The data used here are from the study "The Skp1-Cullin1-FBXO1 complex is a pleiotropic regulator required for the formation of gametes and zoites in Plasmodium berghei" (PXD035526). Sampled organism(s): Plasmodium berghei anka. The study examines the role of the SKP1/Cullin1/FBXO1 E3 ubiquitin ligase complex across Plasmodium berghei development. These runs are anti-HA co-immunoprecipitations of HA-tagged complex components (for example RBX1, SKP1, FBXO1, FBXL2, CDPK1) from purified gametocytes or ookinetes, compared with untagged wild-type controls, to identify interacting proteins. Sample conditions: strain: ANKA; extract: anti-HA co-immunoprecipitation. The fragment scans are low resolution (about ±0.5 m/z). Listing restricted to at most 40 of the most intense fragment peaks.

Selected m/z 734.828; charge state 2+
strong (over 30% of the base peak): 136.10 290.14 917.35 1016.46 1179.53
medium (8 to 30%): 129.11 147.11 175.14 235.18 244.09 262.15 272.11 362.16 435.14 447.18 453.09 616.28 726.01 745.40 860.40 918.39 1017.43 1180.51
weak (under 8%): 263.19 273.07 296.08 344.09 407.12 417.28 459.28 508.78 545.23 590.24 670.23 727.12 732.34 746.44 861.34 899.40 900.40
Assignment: EC(cam)YVGDEAQNKR
Confidence: 0.99
Next best: none
Theoretical neutral mass: 1467.6412 Da | Share of listed intensity explained: 84% | Observed mass: 1467.641 Da
Matched peaks:
136.10: Y immonium
175.14: y1
262.15: a2
272.11: b2-H2O
290.14: b2
417.28: y3
435.14: b3-H2O
453.09: b3
459.28: y8²⁺
508.78: y9²⁺
545.23: y4
590.24: y10²⁺
616.28: y5
670.23: y11²⁺
726.01: p-H2O²⁺
745.40: y6
746.44: y6 M+1
860.40: y7
861.34: y7 M+1
899.40: y8-H2O
900.40: y8-NH3
917.35: y8
918.39: y8 M+1
1016.46: y9
1017.43: y9 M+1
1179.53: y10
1180.51: y10 M+1